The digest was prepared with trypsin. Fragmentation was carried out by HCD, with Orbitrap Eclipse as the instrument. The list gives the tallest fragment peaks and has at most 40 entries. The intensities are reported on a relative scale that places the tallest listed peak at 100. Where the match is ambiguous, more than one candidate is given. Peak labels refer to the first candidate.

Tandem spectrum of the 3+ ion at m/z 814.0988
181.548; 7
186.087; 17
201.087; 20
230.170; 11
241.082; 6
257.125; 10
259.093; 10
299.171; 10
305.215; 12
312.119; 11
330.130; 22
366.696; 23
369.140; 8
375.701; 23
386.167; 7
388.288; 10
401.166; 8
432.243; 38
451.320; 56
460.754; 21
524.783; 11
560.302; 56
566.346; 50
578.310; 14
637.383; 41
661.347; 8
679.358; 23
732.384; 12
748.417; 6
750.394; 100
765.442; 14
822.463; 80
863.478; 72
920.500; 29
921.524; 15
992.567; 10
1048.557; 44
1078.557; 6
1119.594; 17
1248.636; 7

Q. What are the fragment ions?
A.
m/z 451.32: y1
m/z 566.35: y2
m/z 637.38: y3
m/z 765.44: y4
m/z 822.46: y5
m/z 921.52: y6
m/z 992.57: y7
m/z 661.35: y10^2
m/z 578.31: b3
m/z 679.36: b4
m/z 750.39: b5
m/z 863.48: b6
m/z 920.50: b7
m/z 1048.56: b8
m/z 1119.59: b9
m/z 1248.64: b10
m/z 748.42: y4-NH3
m/z 560.30: b3-H2O
m/z 732.38: b5-H2O
m/z 186.09: internal GQ
m/z 201.09: internal AE
m/z 241.08: internal EE-H2O
m/z 257.13: internal GQA
m/z 259.09: internal EE
m/z 299.17: internal LGQ
m/z 312.12: internal AEE-H2O
m/z 330.13: internal AEE
m/z 386.17: internal GQAE
m/z 401.17: internal AEEA
m/z 305.22: tag ion

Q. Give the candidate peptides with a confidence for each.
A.
1) (tmtpro)-SGETALGQAEEAAVGQADK(tmtpro) (confidence 0.99)

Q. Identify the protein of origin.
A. A-kinase anchor protein 5 (Akap5, D3YVF0), residues 299 to 317.

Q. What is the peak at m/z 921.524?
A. At m/z 921.524: y6, corresponding to the last 6 residues (VGQADK), charge 1+.

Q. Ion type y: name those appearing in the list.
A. y1, y2, y3, y4, y5, y6, y7 and y10.